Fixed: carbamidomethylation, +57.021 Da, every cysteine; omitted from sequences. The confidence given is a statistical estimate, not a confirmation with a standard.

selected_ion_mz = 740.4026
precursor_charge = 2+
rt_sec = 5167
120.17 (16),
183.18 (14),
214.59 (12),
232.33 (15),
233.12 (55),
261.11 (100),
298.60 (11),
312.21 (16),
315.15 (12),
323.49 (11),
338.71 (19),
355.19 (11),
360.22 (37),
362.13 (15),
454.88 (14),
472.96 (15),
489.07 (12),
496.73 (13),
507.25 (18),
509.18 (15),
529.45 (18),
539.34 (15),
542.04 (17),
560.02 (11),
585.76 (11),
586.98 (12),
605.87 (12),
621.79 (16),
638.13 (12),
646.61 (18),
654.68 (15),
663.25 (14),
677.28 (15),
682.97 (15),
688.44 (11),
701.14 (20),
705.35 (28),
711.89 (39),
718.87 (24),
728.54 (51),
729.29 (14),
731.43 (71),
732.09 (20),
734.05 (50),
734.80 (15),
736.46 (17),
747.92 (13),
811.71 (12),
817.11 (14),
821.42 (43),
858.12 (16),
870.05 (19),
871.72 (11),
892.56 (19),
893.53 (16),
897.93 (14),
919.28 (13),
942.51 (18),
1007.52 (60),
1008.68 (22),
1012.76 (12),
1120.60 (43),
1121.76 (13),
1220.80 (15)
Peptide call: LFVIDAGSGLGAFGR - confident
Modified residues: none; Elemental formula: C68H106N18O19; Calculated monoisotopic mass: 1478.7882 Da; Error: +1.7 ppm; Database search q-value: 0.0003; Neutral mass: 1478.791 Da; Order not fixed by the main ion series: L1-F2, G7-S8, G9-L10, G11-R15
Peaks accounted for:
ion	m/z
y5	507.25
y7	677.28
y9	821.42
y10	892.56
y11	1007.52
y12	1120.60
b2	261.11
b3	360.22
a2	233.12
a7	688.44
precursor-H2O^2	731.43
immonium F	120.17
y11 isotope	1008.68
y12 isotope	1121.76

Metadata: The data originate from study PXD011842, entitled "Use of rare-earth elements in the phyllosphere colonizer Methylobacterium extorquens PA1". The sample was obtained from Methylorubrum extorquens PA1. Conditions of this sample: strain: PA1; material: bacterial cells; setting: in planta (Arabidopsis thaliana phyllosphere). Protein cleavage by trypsin. These are HCD spectra acquired on Orbitrap Fusion. Expect fragment mass errors of up to 0.5 m/z.